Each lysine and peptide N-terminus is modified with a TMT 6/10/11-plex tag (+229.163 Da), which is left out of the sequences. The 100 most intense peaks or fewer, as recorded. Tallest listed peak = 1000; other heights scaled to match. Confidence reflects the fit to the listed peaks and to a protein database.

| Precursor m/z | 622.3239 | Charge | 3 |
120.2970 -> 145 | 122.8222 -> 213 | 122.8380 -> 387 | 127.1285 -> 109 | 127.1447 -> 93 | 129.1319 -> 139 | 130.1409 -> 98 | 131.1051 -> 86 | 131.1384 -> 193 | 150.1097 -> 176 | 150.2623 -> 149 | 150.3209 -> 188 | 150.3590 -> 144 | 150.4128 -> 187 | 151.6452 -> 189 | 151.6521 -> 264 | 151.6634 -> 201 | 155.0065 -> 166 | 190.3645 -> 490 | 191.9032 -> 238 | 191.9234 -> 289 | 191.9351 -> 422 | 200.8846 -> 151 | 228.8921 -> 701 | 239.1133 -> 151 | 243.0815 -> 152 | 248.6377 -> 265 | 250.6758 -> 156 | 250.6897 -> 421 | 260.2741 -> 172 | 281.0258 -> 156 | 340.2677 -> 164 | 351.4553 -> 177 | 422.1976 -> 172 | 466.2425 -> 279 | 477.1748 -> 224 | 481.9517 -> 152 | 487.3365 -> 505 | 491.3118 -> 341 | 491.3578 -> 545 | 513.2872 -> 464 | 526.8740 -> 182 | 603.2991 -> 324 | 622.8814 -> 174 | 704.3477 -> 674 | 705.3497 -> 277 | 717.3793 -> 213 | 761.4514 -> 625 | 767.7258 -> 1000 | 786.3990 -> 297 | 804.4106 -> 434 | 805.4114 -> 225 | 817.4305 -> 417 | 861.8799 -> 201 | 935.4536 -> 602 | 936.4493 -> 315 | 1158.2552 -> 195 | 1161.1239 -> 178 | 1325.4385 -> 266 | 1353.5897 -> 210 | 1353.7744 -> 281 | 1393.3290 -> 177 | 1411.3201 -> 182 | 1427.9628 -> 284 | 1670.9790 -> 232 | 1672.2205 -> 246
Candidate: GPEFGSMIITHYQR
Probability: 0.99
PTMs: only the fixed ones
Error: -0.3 ppm
Intensity explained: 28%
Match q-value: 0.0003
Source protein: ABC transporter ATP-binding protein (sufC, A0A0D6U823)
Residues: 197-210
Species: Lacticaseibacillus rhamnosus
Neutral mass: 1863.950 Da
Fragment ions:
  466.2425 y3
  603.2991 y4
  704.3477 y5
  817.4305 y6
  513.2872 b3
  717.3793 b5
  804.4106 b6
  935.4536 b7
  786.3990 b6-18
  127.1285 reporter
  129.1319 reporter
  130.1409 reporter
  131.1384 reporter
  705.3497 y5 isotope
  805.4114 b6 isotope
  936.4493 b7 isotope

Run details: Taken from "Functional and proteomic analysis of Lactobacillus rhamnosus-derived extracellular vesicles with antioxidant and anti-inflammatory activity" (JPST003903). Species: Lacticaseibacillus rhamnosus. Conditions of this sample: strain: BS-Pro-8 (KCTC 15876BP); material: bacterial vesicles (extracellular vesicles and cell-derived vesicles, pooled); method: TMT 6-plex, nano-LC C18, Orbitrap Exploris 480; tmt channels: extracellular vesicles and cell-derived vesicles. Digestion protease: trypsin. The spectra were recorded with HCD fragmentation.